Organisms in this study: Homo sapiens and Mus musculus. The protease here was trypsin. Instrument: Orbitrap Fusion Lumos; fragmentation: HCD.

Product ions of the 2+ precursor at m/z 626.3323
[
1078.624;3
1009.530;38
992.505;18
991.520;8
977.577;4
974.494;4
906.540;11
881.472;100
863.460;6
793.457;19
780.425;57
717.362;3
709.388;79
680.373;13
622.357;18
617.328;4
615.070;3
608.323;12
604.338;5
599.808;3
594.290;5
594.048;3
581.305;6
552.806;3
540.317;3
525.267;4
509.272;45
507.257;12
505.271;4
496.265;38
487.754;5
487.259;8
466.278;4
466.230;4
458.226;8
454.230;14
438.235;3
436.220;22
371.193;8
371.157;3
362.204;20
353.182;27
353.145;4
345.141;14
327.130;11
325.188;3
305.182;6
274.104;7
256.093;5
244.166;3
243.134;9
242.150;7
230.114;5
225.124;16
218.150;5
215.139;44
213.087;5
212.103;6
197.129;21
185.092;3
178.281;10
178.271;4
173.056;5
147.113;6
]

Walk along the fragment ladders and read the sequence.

Given a precursor m/z of 626.3323 and a charge of 2+, the neutral mass equals 1250.650 Da.

The y ladder begins at 19.018 (water plus a proton) and is read from the C-terminus:
y1 147.113: +128.095 = K
y2 218.150: +71.037 = A
y3 305.182: +87.032 = S
y4 362.204: +57.022 = G
y5 509.272: +147.068 = F
y6 622.357: +113.085 = L/I
y7 709.388: +87.031 = S
y8 780.425: +71.037 = A
y9 881.472: +101.047 = T
y10 1009.530: +128.058 = Q
Last y -> MH+ (whole peptide): 242.13 = possibly E + L/I, or K + N

b series, N-terminal end first, starting from the mass of a proton (1.007):
b2 243.134: +242.127 = possibly E + L/I, or K + N
b3 371.193: +128.059 = Q

Partial sequence: {242.127}QTASLFGSAK. Mass does not tell L from I, so L stands for either.

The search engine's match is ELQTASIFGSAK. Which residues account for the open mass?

The gap of 242.127 is EL, calculated 242.127.
Whole peptide: calculated 1250.651 Da, measured 1250.650.

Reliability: near certain
Labelled peaks: y1 147.113, internal QT-H2O 212.103, a2 215.139, y2 218.150, b2-H2O 225.124, internal QT 230.114, internal LQ 242.150, b2 243.134, y3 305.182, b3-H2O 353.182, y4 362.204, b3 371.193, b4-H2O 454.230, y10-H2O^2+ 496.265, y10^2+ 505.271, y5 509.272, b5-H2O 525.267, y11-H2O^2+ 552.806, prec-H2O^2+ 617.328, y6 622.357, y7 709.388, y8 780.425, y9-H2O 863.460, y9 881.472, y10-H2O 991.520, y10-NH3 992.505, y10 1009.530